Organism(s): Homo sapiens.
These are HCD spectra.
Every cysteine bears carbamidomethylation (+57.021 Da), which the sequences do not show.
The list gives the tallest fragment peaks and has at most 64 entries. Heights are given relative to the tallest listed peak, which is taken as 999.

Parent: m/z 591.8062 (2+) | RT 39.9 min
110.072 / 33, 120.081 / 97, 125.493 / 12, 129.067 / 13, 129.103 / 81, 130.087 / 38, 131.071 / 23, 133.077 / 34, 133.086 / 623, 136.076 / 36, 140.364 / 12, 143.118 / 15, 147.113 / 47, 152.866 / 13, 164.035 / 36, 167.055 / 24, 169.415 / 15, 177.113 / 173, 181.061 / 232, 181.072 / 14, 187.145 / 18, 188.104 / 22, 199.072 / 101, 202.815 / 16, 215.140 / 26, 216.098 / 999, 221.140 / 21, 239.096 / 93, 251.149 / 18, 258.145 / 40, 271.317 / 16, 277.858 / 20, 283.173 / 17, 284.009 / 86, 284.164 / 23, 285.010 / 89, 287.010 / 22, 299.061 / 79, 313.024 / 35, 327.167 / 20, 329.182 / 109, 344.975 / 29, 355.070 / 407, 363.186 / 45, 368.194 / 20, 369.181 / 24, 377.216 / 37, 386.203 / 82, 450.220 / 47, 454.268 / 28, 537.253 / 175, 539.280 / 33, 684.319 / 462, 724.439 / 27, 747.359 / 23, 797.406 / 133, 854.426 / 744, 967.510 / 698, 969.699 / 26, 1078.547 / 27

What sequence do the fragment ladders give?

In neutral form, the 2+ precursor at m/z 591.8062 has a mass of 1181.598 Da.

We read the y series from the C-terminus, starting from water plus a proton (19.018):
y1 147.113: +128.095 = K
y3 363.186: +216.073 = a gap that may be D + T, or E + S (this step gives no order)
y4 450.220: +87.034 = S
y5 537.253: +87.033 = S
y6 684.319: +147.066 = F
y7 797.406: +113.087 = L/I
y8 854.426: +57.020 = G
y9 967.510: +113.084 = L/I
MH+ - last y ion: 215.10 = a gap that may be N + T, or Q + S (this step gives no order)

b series, N-terminal residue first, counted from a proton (1.007):
b2 216.098: +215.091 = a gap that may be N + T, or Q + S (this step gives no order)
b3 329.182: +113.084 = L/I
b4 386.203: +57.021 = G

Sequence with mass gaps: (215.091 Da)LGLFSS(216.073 Da)K. L stands for leucine or isoleucine, which have the same mass.

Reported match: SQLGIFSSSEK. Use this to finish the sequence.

215.091 = SQ (calculated 215.091)
216.073 = SE (calculated 216.075)
Peptide mass: 1181.593 Da (calculated).

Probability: 99%
Peak annotations: [(147.11, "y1"), (363.19, "y3"), (450.22, "y4"), (537.25, "y5"), (684.32, "y6"), (797.41, "y7"), (854.43, "y8"), (967.51, "y9"), (216.10, "b2"), (329.18, "b3"), (386.20, "b4"), (129.10, "y1-H2O"), (130.09, "y1-NH3"), (258.15, "y2-H2O"), (1078.55, "y10-NH3"), (539.28, "y10-H2O^2"), (199.07, "b2-NH3"), (368.19, "b4-H2O"), (369.18, "b4-NH3"), (188.10, "a2"), (120.08, "imm(F)")]